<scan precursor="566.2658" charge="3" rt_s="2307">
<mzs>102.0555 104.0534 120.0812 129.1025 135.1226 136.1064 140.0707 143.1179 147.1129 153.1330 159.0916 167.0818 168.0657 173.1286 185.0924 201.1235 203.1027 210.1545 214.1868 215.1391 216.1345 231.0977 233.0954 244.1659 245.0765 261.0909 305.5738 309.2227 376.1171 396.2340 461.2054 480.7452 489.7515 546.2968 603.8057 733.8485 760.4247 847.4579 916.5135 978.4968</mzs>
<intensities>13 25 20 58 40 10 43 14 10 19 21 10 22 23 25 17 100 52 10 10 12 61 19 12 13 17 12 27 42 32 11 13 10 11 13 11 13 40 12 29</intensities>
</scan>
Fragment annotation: {"imm E": 102.06, "imm M": 104.05, "y1-H2O": 135.12, "y1-NH3": 136.11, "y1": 153.13, "a2": 203.10, "y2": 210.15, "b2": 231.10, "internal-EM-CO": 233.10, "internal-ED": 245.08, "internal-EM": 261.09, "y3": 309.22, "internal-MED": 376.12, "y9-H2O^2": 480.75, "y9^2": 489.75, "y10^2": 546.30, "y11^2": 603.81, "y13^2": 733.85, "y7": 760.42, "y8": 847.46, "y9": 978.50}
Sequence: TEMEDLMSSK(+6)DDVGK(+6) [very strong, 99%]
Mods: a heavy SILAC label on K10 and a heavy SILAC label on K15
Formula: C55[13C]12H113N17O29S2
Monoisotopic mass: 1695.7734 Da
Explained intensity: 61%
Bond coverage: 9 of 14
Source protein: Myosin-9 (Myh9, Q8VDD5)
Neutral mass: 1695.776 Da

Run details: This sample is of Mus musculus origin. Sample details: treatment: pulsed SILAC heavy lysine diet. The digestion used trypsin. Frag. method: HCD.